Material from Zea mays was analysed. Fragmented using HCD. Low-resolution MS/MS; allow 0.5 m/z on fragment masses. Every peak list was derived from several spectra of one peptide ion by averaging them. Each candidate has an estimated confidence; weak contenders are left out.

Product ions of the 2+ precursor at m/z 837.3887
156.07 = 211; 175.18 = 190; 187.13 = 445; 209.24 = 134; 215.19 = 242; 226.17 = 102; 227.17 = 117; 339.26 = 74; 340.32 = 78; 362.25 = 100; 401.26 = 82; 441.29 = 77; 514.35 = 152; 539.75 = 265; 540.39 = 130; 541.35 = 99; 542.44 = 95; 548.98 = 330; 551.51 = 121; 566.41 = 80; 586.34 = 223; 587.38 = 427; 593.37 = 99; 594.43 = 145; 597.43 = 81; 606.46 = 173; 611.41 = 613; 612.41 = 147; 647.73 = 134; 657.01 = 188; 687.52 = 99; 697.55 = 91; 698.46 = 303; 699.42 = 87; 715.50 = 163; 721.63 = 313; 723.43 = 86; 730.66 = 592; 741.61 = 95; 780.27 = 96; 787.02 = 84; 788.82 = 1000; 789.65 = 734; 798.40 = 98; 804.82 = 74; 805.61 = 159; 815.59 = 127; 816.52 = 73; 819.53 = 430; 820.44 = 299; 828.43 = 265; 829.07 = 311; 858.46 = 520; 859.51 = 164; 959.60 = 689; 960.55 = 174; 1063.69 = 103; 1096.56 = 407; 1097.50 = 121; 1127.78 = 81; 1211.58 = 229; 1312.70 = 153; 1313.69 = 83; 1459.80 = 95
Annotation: y(1) +R 175.18, y(5) 514.35, y(6) +P 611.41, y(7) +S 698.46, y(8) +C(+57.02) 858.46, y(9) +T 959.60, y(10) +H 1096.56, y(10)(2+) 548.98, y(11) +D 1211.58, y(11)(2+) 606.46, y(12) +T 1312.70, y(12)(2+) 657.01, y(13) +F 1459.80, y(13)(2+) 730.66, y(14)(2+) +L 787.02, b(2) +TL 215.19, b(3) +F 362.25, b(6) +TDH 715.50, y(6)-18 593.37, y(6)-17 594.43, y(11)-18(2+) 597.43, b(7)-18 798.40, a(2) 187.13, p-18(2+) 828.43, y(6) 13C 612.41, y(7) 13C 699.42, y(8) 13C 859.51, y(9) 13C 960.55, y(10) 13C 1097.50, y(12) 13C 1313.69
Matches: {"TLFTDHTC(+57.02)SPPNGAR": 0.99}
Elemental formula: C70H108N22O24S; Monoisotopic mass: 1672.7628 Da; Cleavages seen: 11 of 14; Order not fixed by the main ion series: P11-A14